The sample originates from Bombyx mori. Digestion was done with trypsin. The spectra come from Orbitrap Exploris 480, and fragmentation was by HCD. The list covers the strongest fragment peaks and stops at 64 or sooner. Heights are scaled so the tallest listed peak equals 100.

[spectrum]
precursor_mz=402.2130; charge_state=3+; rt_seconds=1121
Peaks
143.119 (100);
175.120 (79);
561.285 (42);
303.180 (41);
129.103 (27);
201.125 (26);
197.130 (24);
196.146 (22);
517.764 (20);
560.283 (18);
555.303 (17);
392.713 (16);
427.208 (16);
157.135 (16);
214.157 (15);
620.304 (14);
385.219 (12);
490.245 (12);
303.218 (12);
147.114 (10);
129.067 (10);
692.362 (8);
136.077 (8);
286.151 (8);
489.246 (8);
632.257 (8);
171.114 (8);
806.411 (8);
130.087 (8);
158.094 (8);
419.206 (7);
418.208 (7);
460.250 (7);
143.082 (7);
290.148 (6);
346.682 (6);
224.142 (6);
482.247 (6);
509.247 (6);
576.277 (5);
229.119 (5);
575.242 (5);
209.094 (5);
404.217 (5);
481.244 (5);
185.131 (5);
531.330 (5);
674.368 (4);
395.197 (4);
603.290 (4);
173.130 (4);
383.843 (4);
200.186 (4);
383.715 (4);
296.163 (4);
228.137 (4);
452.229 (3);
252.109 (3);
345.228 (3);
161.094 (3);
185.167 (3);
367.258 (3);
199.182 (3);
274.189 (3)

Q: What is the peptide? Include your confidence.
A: {"GIDINHKHDR": "firm"}

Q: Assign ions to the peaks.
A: a2 (143.119), y1-NH3 (158.094), b2 (171.114), y1 (175.120), y2 (290.148), y5^2 (346.682), y6-NH3^2 (395.197), y3 (427.208), y7^2 (460.250), y8-NH3^2 (509.247), y8^2 (517.764), y4 (555.303), y5 (692.362), y6 (806.411)

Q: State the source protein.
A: Large ribosomal subunit protein eL18 (RpL18, Q5UAS1), residues 2 to 11.